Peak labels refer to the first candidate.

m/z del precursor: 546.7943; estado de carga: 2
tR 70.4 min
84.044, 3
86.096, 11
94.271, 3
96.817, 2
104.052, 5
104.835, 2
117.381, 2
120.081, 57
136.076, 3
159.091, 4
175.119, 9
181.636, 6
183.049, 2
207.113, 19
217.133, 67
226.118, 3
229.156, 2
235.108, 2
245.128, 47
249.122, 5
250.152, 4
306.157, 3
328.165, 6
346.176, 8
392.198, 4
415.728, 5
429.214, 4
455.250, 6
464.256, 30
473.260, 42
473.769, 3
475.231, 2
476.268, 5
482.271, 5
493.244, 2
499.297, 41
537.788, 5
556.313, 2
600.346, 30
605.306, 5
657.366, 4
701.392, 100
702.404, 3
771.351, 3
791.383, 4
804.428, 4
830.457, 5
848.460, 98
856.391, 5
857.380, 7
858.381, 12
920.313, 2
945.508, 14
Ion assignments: 175.119: y1; 499.297: y4; 250.152: y4^2+; 600.346: y5; 701.392: y6; 848.460: y7; 945.508: y8; 473.260: y8^2+; 245.128: b2; 392.198: b3; 493.244: b4; 482.271: y4-NH3; 830.457: y7-H2O; 415.728: y7-H2O^2+; 464.256: y8-H2O^2+; 475.231: b4-H2O; 217.133: a2; 537.788: prec-H2O^2+; 226.118: internal-PQ; 249.122: internal-FT; 328.165: internal-PFT-H2O; 346.176: internal-PFT; 84.044: imm. Q-NH3; 120.081: imm. F
Putative peptide: FPFTTPQVR
Confidence: confident, 99%
Modifications: none | Chemical formula: C52H77N13O13 | Mass error: -2.1 ppm | Explained intensity: 81% | Cleavages seen: 6 of 8 | Measured neutral mass: 1091.574 Da | Order taken from the database: P6-V8

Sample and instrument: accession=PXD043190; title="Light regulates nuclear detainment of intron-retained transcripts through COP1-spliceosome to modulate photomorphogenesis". The sample derives from Arabidopsis thaliana. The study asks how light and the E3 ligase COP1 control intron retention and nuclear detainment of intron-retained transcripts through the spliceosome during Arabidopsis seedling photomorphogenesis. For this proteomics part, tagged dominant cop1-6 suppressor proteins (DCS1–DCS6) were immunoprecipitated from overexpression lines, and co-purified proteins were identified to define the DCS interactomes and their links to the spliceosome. For digestion, trypsin was used. How were the spectra acquired? On Orbitrap Fusion, using HCD.